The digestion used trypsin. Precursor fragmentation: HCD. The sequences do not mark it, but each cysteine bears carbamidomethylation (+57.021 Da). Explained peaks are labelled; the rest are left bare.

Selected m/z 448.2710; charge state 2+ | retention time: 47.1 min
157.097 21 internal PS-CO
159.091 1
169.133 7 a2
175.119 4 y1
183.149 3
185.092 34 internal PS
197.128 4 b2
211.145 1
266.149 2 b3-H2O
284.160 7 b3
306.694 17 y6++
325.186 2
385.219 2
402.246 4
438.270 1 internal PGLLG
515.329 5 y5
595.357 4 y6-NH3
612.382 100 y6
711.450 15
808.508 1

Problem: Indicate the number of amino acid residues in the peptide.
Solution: 9 amino acid residues.

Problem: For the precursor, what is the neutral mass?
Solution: Taking the proton mass 1.00728 off the m/z and then multiplying by 2 gives 894.527 Da.

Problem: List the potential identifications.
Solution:
1. VPSPGLLGR [0.95]

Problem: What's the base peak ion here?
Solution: The peak at m/z 612.382 belongs to y6, i.e. the last 6 residues (PGLLGR), charge 1+.

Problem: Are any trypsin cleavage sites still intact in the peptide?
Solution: The peptide contains none.

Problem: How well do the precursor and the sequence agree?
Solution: The error is -1.4 ppm, given a calculated m/z of 448.2716.

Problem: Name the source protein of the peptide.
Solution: Isoform 18 of Protocadherin-15 (Pcdh15, Q99PJ1-18, Mus musculus), residues 1567 to 1575; the same sequence is also encoded elsewhere (other genes: 2).